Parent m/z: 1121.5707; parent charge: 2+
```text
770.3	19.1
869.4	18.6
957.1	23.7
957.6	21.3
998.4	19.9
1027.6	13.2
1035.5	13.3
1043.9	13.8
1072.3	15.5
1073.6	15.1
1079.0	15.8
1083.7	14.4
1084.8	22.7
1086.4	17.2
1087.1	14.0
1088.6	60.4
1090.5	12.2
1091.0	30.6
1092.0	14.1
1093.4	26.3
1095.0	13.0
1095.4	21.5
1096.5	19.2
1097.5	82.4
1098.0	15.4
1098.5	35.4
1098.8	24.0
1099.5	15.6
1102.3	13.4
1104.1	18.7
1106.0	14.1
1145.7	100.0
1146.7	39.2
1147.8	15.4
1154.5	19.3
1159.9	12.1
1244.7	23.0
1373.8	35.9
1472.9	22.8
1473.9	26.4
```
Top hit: DVDPDEVVEVGDTIEALVVTK, high
Modifications: none
Error: +0.2 ppm
Intensity explained: 48%
Protein: Small ribosomal subunit protein bS1 (Blon_1754, B7GSZ9)
Position in protein: 73-93
Neutral mass: 2241.127 Da
Order taken from the database: D1-D3, P4-V7, D12-K21
Ion assignments:
m/z 770.3: b(7)
m/z 869.4: b(8)
m/z 957.1: y(18)²⁺
m/z 998.4: b(9)
m/z 1088.6: y(10)
m/z 1097.5: b(10)
m/z 1145.7: y(11)
m/z 1146.7: y(11)+i
m/z 1154.5: b(11)
m/z 1244.7: y(12)
m/z 1373.8: y(13)
m/z 1472.9: y(14)

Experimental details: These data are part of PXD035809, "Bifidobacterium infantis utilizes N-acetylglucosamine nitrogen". The study covers Bifidobacterium longum subsp. infantis and Bifidobacterium longum subsp. infantis ATCC 15697 = JCM 1222 = DSM 20088. Experimental condition: strain: ATCC 15697 (UMA 272); material: cells; medium: modified MRS with L-cysteine 0.03% only; time: mid-exponential phase. Enzyme used for proteolysis: trypsin. Instrument: Orbitrap Fusion. Expect fragment mass errors of up to 0.5 m/z.